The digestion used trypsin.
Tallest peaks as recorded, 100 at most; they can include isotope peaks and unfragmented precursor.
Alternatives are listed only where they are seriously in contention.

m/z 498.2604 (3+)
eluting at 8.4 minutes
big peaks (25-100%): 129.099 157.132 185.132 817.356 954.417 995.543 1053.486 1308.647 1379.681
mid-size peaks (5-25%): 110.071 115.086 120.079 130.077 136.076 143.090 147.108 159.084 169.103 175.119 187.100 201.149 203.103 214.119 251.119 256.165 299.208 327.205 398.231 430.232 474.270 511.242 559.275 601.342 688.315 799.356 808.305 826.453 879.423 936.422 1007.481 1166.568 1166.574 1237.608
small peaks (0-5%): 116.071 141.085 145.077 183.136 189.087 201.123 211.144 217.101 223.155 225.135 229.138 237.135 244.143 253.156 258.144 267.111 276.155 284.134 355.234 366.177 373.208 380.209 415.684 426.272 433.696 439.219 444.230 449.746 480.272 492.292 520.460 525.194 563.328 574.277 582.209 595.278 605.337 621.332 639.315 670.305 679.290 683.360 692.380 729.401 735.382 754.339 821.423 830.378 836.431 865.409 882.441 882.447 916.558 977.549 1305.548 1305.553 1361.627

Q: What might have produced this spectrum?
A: IAAALVHEEEGPEK (99%)

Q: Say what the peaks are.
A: imm(H) (110.071), a2 (157.132), int. AAA (214.119), int. VH (237.135), b3 (256.165), y2-18 (258.144), int. HE (267.111), y2 (276.155), a4 (299.208), b4 (327.205), int. AALV (355.234), int. VHE (366.177), y3 (373.208), y4 (430.232), int. HEEE (525.194), y5 (559.275), y6-18 (670.305), y6 (688.315), y7 (817.356), y8 (954.417), y9 (1053.486), y10 (1166.568), y11 (1237.608), y12 (1308.647), y13 (1379.681)

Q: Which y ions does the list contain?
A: y2, y3, y4, y5, y6, y7, y8, y9, y10, y11, y12 and y13.